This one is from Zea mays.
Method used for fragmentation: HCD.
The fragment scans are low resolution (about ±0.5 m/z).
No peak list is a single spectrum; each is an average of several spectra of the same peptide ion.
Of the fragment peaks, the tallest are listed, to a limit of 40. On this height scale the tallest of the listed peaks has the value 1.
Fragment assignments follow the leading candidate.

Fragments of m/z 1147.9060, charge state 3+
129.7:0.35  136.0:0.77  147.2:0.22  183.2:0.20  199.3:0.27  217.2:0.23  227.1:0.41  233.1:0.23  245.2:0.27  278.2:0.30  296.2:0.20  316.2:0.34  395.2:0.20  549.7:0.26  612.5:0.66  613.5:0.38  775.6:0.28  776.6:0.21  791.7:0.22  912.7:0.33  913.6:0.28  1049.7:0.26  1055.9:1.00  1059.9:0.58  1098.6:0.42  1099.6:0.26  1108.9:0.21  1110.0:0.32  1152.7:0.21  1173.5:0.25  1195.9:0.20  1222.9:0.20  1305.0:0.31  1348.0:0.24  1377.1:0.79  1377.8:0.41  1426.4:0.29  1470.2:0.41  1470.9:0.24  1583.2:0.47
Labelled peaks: 1055.9 [y29(3+)], 1377.1 [y25(2+)], 136.0 [imm(Y)], 612.5 [y6], 1059.9 [y19(2+)], 1583.2 [y29(2+)], 1470.2 [y27(2+)], 912.7 [y8], 1305.0 [y23(2+)], 278.2 [b2], 1426.4 [y26(2+)], 775.6 [y7], 1173.5 [b21(2+) or y21(2+)], 1348.0 [y24(2+)], 147.2 [y1], 1108.9 [b20(2+) or y20(2+)], 296.2 [b5(2+)]
Best candidate: YNPESVGSYVEVHMEQ(deam)GPVLEALHYPLGVVK
Posterior probability: 90%
Alternative assignments: n/a
Modifications: deamidation on Q16
Monoisotopic mass: 3440.6962 Da
Intensity explained: 53%
Cleavages seen: 11 of 30
Stretches of unproven order: Y1-N2, P3-E4, Y9-V12, H13-L23, P26-V30